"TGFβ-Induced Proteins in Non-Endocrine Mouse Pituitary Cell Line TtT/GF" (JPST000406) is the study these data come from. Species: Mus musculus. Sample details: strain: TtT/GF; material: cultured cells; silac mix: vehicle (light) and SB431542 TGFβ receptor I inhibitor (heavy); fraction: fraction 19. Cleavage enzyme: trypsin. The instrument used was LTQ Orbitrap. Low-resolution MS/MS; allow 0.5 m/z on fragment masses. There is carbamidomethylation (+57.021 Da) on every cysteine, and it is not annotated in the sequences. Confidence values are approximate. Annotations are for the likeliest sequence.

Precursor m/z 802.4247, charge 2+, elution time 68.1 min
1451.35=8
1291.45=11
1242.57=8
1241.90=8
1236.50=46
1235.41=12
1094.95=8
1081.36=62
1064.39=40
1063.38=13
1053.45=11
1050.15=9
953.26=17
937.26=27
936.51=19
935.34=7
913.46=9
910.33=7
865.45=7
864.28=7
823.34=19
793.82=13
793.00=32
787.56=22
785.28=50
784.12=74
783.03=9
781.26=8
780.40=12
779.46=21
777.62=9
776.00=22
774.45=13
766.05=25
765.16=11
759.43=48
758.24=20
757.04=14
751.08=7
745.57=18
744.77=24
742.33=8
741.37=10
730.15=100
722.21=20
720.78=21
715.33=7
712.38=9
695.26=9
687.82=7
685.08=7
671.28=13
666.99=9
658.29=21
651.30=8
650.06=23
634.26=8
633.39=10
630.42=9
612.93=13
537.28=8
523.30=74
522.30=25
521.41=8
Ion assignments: y4 at 523.30 | y6 at 722.21 | y7 at 823.34 | y8 at 937.26 | y10 at 1236.50 | b6 at 666.99 | b9 at 953.26 | b10 at 1081.36 | b12 at 1291.45 | y12-H2O 2+ at 687.82 | b5-NH3 at 537.28 | b6-NH3 at 650.06 | b8-H2O at 864.28 | b9-H2O at 935.34 | b10-H2O at 1063.38 | b10-NH3 at 1064.39 | precursor-H2O 2+ at 793.00
Top candidate: NPGVWLNTAQPLCK(+6), 99%
Calculated monoisotopic mass: 1602.8284 Da | Error: +4.0 ppm | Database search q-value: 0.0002 | Protein match: Methyl-CpG-binding domain protein 3 (Mbd3, Q9Z2D8) | Location: 203-216 | Precursor neutral mass: 1602.835 Da